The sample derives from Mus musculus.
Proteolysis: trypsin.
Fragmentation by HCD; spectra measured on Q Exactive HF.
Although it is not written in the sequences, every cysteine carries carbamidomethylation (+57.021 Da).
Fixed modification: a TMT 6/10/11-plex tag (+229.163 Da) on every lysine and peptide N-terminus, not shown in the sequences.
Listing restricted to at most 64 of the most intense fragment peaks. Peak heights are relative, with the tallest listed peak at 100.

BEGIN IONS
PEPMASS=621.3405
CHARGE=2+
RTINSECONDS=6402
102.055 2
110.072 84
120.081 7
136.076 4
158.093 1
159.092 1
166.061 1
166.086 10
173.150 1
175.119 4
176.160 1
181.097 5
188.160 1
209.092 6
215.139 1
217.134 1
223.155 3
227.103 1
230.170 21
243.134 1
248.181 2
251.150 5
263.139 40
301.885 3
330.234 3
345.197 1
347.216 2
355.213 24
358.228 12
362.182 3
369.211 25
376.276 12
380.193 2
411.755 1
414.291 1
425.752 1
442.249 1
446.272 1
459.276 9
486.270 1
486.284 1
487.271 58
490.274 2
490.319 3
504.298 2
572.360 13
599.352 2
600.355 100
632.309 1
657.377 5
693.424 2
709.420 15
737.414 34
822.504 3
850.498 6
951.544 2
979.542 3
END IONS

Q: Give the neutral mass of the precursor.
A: The expression (m/z − 1.00728) × 2 evaluates to 1240.666 Da.

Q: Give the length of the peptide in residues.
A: Peptide length = 8 residues.

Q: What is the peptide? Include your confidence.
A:
1. QELHLEPF (prob. 0.99)

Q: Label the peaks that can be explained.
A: 600.355 -> b3, 110.072 -> imm H, 487.271 -> b2, 263.139 -> y2, 737.414 -> b4, 369.211 -> b4(2+), 230.170 -> intact tag, 709.420 -> a4, 572.360 -> a3, 358.228 -> b1, 166.086 -> y1, 459.276 -> a2, 120.081 -> imm F, 850.498 -> b5, 209.092 -> EP-18 internal, 251.150 -> LH internal, 362.182 -> ELH-18 internal, 330.234 -> a1, 979.542 -> b6, 822.504 -> a5, 223.155 -> LH-28 internal, 380.193 -> ELH internal, 102.055 -> imm E, 951.544 -> a6, 490.274 -> b6(2+), 243.134 -> EL internal, 425.752 -> b5(2+), 227.103 -> EP internal, 215.139 -> EL-28 internal